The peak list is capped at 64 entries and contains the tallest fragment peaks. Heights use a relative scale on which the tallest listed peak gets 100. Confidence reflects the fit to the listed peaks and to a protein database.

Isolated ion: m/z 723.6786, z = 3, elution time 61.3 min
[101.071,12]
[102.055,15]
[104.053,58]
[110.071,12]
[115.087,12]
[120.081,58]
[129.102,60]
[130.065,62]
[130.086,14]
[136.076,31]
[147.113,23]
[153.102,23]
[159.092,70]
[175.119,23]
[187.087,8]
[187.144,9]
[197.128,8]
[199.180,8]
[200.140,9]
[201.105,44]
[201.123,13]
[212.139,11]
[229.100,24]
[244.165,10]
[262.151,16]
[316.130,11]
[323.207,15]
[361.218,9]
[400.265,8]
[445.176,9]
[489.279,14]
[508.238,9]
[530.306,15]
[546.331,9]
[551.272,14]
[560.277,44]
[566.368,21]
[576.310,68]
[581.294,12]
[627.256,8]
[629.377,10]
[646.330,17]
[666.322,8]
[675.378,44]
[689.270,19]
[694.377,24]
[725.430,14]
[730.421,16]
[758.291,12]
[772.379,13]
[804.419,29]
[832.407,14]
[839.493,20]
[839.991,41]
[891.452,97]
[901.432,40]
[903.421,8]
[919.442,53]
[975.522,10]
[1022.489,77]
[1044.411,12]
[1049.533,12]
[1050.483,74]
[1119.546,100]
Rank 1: IRDNFWSMPMSEVSQVSR (confidence 99%)
Mods: none; Formula: C93H145N27O29S2; Precursor error: -0.1 ppm; Species: Homo sapiens; Precursor neutral mass: 2168.014 Da
Ion assignments: 1119.546 (y10) | 891.452 (y8) | 1022.489 (y9) | 1050.483 (b8) | 159.092 (immonium W) | 576.310 (y5) | 120.081 (immonium F) | 104.053 (immonium M) | 919.442 (b7) | 201.105 (internal MP-CO) | 560.277 (y10²⁺) | 675.378 (y6) | 901.432 (b7-H2O) | 804.419 (y7) | 229.100 (internal MP) | 175.119 (y1) | 646.330 (b5) | 262.151 (y2) | 102.055 (immonium E) | 489.279 (y4) | 832.407 (b6) | 551.272 (y10-H2O²⁺) | 101.071 (immonium Q) | 316.130 (internal SMP) | 445.176 (internal PMSE) | 361.218 (y3)

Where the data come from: The sample was prepared from Homo sapiens. Sample conditions: material: ejaculated spermatozoa. The proteins were cleaved with trypsin. Fragmentation used: HCD.